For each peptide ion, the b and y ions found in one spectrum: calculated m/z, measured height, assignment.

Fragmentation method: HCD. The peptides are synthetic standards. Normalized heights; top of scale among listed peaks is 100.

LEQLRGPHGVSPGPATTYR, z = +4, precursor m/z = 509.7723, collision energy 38
175.1190	32	y1
243.1339	11	b2
270.6425	1	y4++
311.1751	2	b8+++
338.1823	19	y2
354.6874	17	y6++
371.1925	7	b3
392.2158	2	b11+++
431.7245	2	y8++
439.2299	36	y3
466.2591	23	b8++
475.2405	1	y9++
494.7698	63	b9++
540.2776	100	y4
544.3040	41	b10++
587.8200	58	b11++
611.3148	72	y5
636.3464	5	b12++
640.3777	6	b5
664.8571	35	b13++
697.3992	7	b6
708.3675	15	y6
713.3835	2	b14++
765.3890	8	y7
931.5108	8	b8
988.5323	3	b9
1087.6007	6	b10
1174.6327	2	b11

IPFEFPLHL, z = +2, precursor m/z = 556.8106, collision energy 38
132.1019	5	y1
211.1441	14	b2
269.1608	100	y2
358.2125	6	b3
382.2449	8	y3
479.2976	61	y4
487.2551	8	b4
500.2686	7	y8++
626.3661	33	y5
634.3235	9	b5
731.3763	15	b6
755.4086	16	y6
844.4603	2	b7
902.4771	37	y7
999.5298	5	y8

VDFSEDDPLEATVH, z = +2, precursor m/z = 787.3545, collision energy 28
156.0768	54	y1
215.1026	75	b2
255.1452	19	y2
356.1928	38	y3
362.1711	40	b3
383.7083	7	y7++
427.2299	53	y4
441.2218	2	y8++
449.2031	19	b4
498.7353	1	y9++
556.2725	24	y5
563.2566	3	y10++
578.2457	8	b5
606.7726	7	y11++
669.3566	7	y6
680.3068	24	y12++
693.2726	7	b6
737.8203	1	y13++
766.4094	100	y7
808.2996	11	b7
881.4363	28	y8
905.3523	1	b8
996.4633	50	y9
1018.4364	2	b9
1125.5059	33	y10
1147.4790	3	b10
1212.5378	49	y11
1218.5161	2	b11
1319.5637	1	b12
1359.6063	11	y12
1418.6322	1	b13
1474.6333	6	y13

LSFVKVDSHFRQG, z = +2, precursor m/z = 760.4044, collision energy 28
201.1234	14	b2
204.0979	6	y2
348.1918	59	b3
360.1990	22	y3
447.2602	23	b4
507.2674	24	y4
507.2744	24	b9++
537.2780	50	y9++
586.8122	35	y10++
644.3263	11	y5
658.8591	21	b11++
660.3464	42	y11++
674.4236	19	b6
703.8624	32	y12++
731.3583	61	y6
789.4505	16	b7
846.3853	70	y7
876.4825	9	b8
945.4537	100	y8
1073.5487	73	y9
1172.6171	18	y10

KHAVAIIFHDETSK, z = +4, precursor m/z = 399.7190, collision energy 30
147.1128	92	y1
234.1448	15	y2
266.1612	27	b2
335.1925	19	y3
337.1983	46	b3
358.6641	100	y6++
367.2396	20	b7++
432.1983	81	y7++
436.2667	13	b4
464.2351	20	y4
488.7404	51	y8++
507.3038	35	b5
545.2824	19	y9++
579.2620	63	y5
620.3879	16	b6
716.3210	74	y6
863.3893	59	y7
976.4734	16	y8

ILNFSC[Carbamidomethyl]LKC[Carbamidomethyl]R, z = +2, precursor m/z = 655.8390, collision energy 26
227.1754	39	b2
335.1496	10	y2
341.2183	14	b3
542.7549	100	y8++
599.2970	73	y9++
736.3593	35	y5
823.3913	52	y6
970.4597	36	y7
1084.5027	84	y8